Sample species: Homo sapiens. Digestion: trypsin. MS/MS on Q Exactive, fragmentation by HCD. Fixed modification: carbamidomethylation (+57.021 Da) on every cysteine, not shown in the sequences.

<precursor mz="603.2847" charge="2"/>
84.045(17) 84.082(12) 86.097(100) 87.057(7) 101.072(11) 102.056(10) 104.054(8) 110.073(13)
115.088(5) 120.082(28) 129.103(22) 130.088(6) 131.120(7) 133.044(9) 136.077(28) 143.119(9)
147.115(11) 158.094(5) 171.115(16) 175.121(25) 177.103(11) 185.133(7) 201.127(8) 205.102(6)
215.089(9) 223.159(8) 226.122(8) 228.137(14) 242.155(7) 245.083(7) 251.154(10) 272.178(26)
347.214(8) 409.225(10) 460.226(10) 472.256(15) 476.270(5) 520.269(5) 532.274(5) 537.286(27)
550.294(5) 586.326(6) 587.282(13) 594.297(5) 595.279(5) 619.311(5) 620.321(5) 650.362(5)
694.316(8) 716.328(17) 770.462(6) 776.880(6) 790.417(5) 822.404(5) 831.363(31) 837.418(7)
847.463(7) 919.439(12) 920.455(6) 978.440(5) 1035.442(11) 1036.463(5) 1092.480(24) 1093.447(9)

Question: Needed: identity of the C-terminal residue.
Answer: Arginine, symbol R.

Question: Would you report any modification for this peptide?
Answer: No, none.

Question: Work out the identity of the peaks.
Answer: 175.121 [y1]; 272.178 [y2]; 472.256 [y4]; 587.282 [y5]; 716.328 [y6]; 831.363 [y7]; 1035.442 [y9]; 1092.480 [y10]; 171.115 [b2]; 228.137 [b3]; 158.094 [y1-NH3]; 143.119 [a2]; 84.045 [immonium E-H2O]; 86.097 [immonium L/I]; 102.056 [immonium E]; 120.082 [immonium F]

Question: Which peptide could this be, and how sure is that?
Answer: LGGFDEDAEPR
Chance of being right: 0.99

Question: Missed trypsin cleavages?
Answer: Missed sites: 0.

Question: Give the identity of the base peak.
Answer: Peak at m/z 86.097, assigned immonium L/I: the immonium ion of leucine or isoleucine.